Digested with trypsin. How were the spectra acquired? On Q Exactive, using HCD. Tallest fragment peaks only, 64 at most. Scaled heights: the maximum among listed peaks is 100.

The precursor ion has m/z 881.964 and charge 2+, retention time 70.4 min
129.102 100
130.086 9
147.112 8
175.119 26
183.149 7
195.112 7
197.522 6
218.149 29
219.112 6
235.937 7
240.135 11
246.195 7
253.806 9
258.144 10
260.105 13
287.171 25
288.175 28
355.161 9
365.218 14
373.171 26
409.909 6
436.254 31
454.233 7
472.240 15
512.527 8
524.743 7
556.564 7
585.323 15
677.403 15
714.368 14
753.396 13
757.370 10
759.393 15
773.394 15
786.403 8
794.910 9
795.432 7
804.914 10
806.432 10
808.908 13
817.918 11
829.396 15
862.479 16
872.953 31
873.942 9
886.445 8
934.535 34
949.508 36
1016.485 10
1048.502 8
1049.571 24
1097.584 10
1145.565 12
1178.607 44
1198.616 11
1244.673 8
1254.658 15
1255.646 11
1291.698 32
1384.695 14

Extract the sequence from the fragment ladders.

The neutral mass is 1761.913 Da for the 2+ precursor at m/z 881.964.

y series from the C-terminal end, starting value H2O + H+ (19.018):
y1 147.112: +128.094 = K
y2 218.149: +71.037 = A
y3 365.218: +147.069 = F
y4 436.254: +71.036 = A
y6 677.403: +241.149 = a gap that fits L/I + Q (order open)
y7 806.432: +129.029 = E
y8 934.535: +128.103 = K
y9 1049.571: +115.036 = D
y10 1178.607: +129.036 = E
y11 1291.698: +113.091 = L/I
End of the y ladder to MH+: 471.22 = residues not identified by this step

b series from the N-terminal end, starting value H+ (1.007):
b2 258.144: +257.137 = a gap that fits E + K, or R + T (order open)
b3 373.171: +115.027 = D
b4 472.240: +99.069 = V
b5 585.323: +113.083 = L/I
b6 714.368: +129.045 = E
b7 829.396: +115.028 = D

The steps fix [gap 257.137]DVLEDKE[gap 241.149]AFAK, where a mass stands for residues that they leave open. I and L are not distinguished.

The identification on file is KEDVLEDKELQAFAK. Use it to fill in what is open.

257.137 Da is KE, whose residues add up to 257.138.
241.149 Da is LQ, whose residues add up to 241.143.
The whole peptide comes to 1761.915 Da, against 1761.913 measured.

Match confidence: very strong
Peak identities: 129.102 (y1-18) | 1178.607 (y10) | 934.535 (y8) | 1291.698 (y11) | 872.953 (precursor-18^2) | 436.254 (y4) | 218.149 (y2) | 373.171 (b3) | 1049.571 (y9) | 677.403 (y6) | 585.323 (b5) | 773.394 (b13^2) | 829.396 (b7) | 472.240 (b4) | 365.218 (y3) | 714.368 (b6) | 753.396 (y13^2) | 808.908 (b14^2) | 817.918 (y14^2) | 240.135 (b2-18) | 258.144 (b2) | 806.432 (y7) | 355.161 (b3-18) | 130.086 (y1-17) | 147.112 (y1) | 454.233 (b4-18) | 219.112 (internal-AF)